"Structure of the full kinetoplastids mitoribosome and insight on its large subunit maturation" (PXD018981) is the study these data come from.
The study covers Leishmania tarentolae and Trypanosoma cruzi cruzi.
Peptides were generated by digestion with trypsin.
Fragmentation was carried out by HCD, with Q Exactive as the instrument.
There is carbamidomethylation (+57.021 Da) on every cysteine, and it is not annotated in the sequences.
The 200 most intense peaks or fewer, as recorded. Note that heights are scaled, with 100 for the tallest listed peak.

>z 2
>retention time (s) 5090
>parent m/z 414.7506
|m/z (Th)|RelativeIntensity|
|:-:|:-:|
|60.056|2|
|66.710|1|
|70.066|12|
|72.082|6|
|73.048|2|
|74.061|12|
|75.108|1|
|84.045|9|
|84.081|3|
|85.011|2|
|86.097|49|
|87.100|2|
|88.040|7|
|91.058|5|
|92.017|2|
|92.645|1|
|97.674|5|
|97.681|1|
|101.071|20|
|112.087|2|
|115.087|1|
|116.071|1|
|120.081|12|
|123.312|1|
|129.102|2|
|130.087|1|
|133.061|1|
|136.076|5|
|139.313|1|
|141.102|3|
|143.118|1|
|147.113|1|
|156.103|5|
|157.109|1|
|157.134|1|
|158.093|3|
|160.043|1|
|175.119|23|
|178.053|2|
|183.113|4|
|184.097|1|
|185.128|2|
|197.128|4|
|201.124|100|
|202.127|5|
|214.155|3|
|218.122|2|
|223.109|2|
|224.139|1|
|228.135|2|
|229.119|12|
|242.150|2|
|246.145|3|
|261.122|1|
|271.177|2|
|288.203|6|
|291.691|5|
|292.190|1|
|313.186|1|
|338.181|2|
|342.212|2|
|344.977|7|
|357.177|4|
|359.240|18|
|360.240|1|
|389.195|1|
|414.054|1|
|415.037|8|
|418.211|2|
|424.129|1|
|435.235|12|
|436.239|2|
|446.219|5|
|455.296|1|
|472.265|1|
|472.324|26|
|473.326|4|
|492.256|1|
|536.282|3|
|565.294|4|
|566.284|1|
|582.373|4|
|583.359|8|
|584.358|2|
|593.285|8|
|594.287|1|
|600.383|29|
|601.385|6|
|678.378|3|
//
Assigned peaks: 175.119 y1 +R, 288.203 y2 +L, 359.240 y3 +A, 472.324 y4 +L, 600.383 y5 +Q, 229.119 b2 +DL, 357.177 b3 +Q, 157.109 y1-H2O, 158.093 y1-NH3, 271.177 y2-NH3, 342.212 y3-NH3, 455.296 y4-NH3, 583.359 y5-NH3, 88.040 a1, 201.124 a2, 157.134 int. LA-CO, 185.128 int. LA, 214.155 int. LQ-CO, 242.150 int. LQ, 313.186 int. QLA, 84.045 imm. Q-NH3, 86.097 imm. L/I, 101.071 imm. Q, 112.087 imm. R-NH3, 87.100 imm. L/I iso1, 202.127 a2 iso1, 360.240 y3 iso1, 473.326 y4 iso1, 584.358 y5-NH3 iso1, 601.385 y5 iso1
Assignment: DLQLALR (confidence 50%) or DIQLALR (confidence 50%)
Measured neutral mass: 827.487 Da
Probably mixed in: RMTGFLTPYR/3 at m/z 414.55, with 338.181 y2, 389.195 b3, 435.235 y3, 446.219 b4, 536.282 y4, 593.285 b5